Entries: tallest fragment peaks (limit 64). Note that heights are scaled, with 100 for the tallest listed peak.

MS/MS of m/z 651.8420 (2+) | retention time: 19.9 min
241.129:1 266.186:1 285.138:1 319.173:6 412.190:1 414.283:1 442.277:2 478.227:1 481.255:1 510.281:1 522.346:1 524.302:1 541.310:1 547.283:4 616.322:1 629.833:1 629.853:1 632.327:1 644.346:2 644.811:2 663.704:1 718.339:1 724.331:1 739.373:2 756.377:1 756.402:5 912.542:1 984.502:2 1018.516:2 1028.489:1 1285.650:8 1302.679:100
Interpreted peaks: b2-NH3 241.13, y3 319.17, a4 414.28, b4 442.28, y5 547.28, b7-NH3 739.37, b7 756.40, b9 984.50, precursor 1302.68
Ranked matches:
1. RTLAQADLDSGR, probability 0.90
PTMs: none | Chemical formula: C52H91N19O20 | Calculated monoisotopic mass: 1301.6688 Da | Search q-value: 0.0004

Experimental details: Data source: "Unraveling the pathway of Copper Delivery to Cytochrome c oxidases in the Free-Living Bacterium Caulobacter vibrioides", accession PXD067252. Species sampled: Caulobacter vibrioides NA1000. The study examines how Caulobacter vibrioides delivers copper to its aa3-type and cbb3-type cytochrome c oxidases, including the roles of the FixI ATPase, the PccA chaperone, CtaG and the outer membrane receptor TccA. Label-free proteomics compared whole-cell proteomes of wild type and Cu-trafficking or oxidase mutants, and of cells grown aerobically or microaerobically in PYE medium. Recorded for this sample: strain: NA1000; material: whole cells. The digest was prepared with trypsin. Instrument of acquisition: timsTOF Pro.